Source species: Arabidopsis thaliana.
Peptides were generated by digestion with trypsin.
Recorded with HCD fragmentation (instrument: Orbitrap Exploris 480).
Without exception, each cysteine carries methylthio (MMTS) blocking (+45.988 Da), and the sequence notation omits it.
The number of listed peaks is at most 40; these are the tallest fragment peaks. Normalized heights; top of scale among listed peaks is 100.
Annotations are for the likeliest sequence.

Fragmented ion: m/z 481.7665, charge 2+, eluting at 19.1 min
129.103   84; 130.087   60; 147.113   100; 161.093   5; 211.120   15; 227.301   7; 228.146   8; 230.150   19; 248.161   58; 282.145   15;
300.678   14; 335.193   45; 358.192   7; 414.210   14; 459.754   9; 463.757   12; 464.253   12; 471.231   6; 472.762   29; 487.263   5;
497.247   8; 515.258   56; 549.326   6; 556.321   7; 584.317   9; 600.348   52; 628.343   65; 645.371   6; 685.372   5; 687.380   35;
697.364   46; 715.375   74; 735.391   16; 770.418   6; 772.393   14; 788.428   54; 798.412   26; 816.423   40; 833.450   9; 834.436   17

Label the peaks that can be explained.
147.113: y1; 129.103: y1-H2O; 715.375: b7; 628.343: b6; 130.087: y1-NH3; 248.161: y2; 515.258: b5; 788.428: a8; 600.348: a6; 697.364: b7-H2O; 335.193: y3; 816.423: b8; 687.380: a7; 472.762: parent-H2O^2; 798.412: b8-H2O; 230.150: y2-H2O; 735.391: y7; 211.120: b2-NH3; 414.210: b4; 228.146: b2; 497.247: b5-H2O; 358.192: b7^2; 549.326: y5; 487.263: a5

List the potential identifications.
1. ARGETISTK - confident, 99%

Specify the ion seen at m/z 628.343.
You are looking at b6 at m/z 628.343, which corresponds to the first 6 residues (ARGETI), charge 1+.

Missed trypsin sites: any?
No cut occurred after R2, so the count is 1.

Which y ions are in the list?
y1, y2, y3, y5 and y7.

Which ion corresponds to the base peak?
The ion at m/z 147.113 is y1, corresponding to the last residue (K), charge 1+.